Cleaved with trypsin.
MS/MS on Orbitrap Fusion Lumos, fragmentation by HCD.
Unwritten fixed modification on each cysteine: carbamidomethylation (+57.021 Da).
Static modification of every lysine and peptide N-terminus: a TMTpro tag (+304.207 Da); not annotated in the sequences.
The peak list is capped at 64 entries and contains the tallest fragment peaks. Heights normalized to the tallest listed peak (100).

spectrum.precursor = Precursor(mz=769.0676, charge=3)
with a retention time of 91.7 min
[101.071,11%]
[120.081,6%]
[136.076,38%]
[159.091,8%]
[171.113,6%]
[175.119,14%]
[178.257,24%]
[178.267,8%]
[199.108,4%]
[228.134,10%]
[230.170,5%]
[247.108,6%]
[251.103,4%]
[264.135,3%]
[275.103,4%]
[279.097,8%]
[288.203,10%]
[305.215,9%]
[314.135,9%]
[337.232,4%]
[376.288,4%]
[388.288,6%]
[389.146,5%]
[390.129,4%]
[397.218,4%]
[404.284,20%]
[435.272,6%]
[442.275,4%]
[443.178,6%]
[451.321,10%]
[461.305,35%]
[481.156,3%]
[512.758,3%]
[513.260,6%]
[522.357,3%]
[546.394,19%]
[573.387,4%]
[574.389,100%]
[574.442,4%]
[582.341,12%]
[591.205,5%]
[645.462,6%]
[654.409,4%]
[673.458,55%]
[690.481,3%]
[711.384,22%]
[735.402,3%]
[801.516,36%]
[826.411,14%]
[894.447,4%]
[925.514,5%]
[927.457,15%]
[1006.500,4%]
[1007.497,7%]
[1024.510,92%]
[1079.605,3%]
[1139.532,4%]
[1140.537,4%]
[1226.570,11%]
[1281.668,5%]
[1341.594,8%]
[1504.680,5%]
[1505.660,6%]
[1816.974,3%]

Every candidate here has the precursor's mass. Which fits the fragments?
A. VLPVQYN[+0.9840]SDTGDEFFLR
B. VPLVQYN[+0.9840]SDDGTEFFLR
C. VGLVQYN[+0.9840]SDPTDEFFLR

Choose C, VGLVQYN[+0.9840]SDPTDEFFLR. Matched b and y ions: 7 for A, 6 for B and 19 for C.

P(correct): 0.90
Fragment assignments: 175.119 y1, 288.203 y2, 435.272 y3, 582.341 y4, 711.384 y5, 826.411 y6, 927.457 y7, 1024.510 y8, 512.758 y8 2+, 1139.532 y9, 1226.570 y10, 1341.594 y11, 404.284 b1, 461.305 b2, 574.389 b3, 673.458 b4, 801.516 b5, 1079.605 b7, 1281.668 b9, 1006.500 y8-H2O, 376.288 a1, 546.394 a3, 645.462 a4, 171.113 internal-GL, 199.108 internal-PT, 228.134 internal-VQ, 251.103 internal-YN[+0.9840]-CO, 279.097 internal-YN[+0.9840], 314.135 internal-DPT, 443.178 internal-PTDE, 481.156 internal-YN[+0.9840]SD, 101.071 imm Q, 120.081 imm F, 136.076 imm Y, 305.215 cleaved tag, 1140.537 y9 13C